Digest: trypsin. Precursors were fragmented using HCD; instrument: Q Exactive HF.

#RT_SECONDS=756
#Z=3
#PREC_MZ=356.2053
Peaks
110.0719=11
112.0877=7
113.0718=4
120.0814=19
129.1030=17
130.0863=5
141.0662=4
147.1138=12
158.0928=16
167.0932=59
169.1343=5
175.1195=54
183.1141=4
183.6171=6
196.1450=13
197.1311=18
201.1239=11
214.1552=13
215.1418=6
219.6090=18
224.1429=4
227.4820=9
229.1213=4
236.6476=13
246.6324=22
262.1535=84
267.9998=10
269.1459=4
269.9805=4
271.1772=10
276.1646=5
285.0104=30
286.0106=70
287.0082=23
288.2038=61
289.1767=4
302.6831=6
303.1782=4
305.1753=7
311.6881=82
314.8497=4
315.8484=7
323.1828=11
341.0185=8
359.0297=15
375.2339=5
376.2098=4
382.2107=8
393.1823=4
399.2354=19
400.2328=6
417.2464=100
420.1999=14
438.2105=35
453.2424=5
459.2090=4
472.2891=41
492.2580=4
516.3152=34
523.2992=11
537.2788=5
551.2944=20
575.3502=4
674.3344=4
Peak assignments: y1 (175.1195), y2 (288.2038), y3 (417.2464), y4 (516.3152), b2 (323.1828), b3 (438.2105), b3^2+ (219.6090), b4 (551.2944), y1-NH3 (158.0928), y2-NH3 (271.1772), y3-H2O (399.2354), b2-H2O (305.1753), b3-H2O (420.1999), a1 (167.0932), a4 (523.2992), immonium H (110.0719), immonium R-NH3 (112.0877)
ID: (+57.02)-HKDIVELR
Estimated confidence: 45%
Competing matches: H(+57.02)KDIVELR - 25%
Measured neutral mass: 1065.594 Da